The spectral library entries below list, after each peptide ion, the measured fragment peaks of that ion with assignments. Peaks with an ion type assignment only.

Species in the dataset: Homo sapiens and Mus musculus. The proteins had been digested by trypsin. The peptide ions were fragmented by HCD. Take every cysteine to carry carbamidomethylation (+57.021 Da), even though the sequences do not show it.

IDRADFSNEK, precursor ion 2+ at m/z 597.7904
120.0808	188	imm. F
129.1020	959	y1-18
130.0861	486	y1-17
147.1127	848	y1
258.1449	414	y2-18
276.1576	212	y2
390.1962	142	y3
477.2319	111	y4
483.7336	384	y8^2
524.7438	111	b9^2
541.2482	116	y9^2
571.2831	812	b5
588.7851	352	parent-18^2
589.2774	421	parent-17^2
624.2986	305	y5
718.3530	330	b6
777.3881	126	a7
787.3786	200	b7-18
805.3812	505	b7
810.3604	131	y7
891.4354	220	a8
919.4265	999	b8
1048.4713	750	b9
1064.4631	137	y9-17
Assignment confidence: 99%

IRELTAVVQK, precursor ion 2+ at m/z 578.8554
129.1022	405	y1-18
130.0861	212	y1-17
147.1127	429	y1
228.1340	115	VQ internal
253.1657	55	b2-17
257.1604	219	y2-18
258.1442	398	y2-17
275.1712	249	y2
374.2395	157	y3
392.2396	54	b7^2
570.3463	245	parent-17^2
613.3661	36	b5
656.4103	32	a6
684.4039	361	b6
755.4775	205	a7
783.4724	999	b7
854.5466	376	a8
882.5409	973	b8
887.5267	47	y8
982.6003	98	a9
1010.5991	446	b9
Assignment confidence: 99%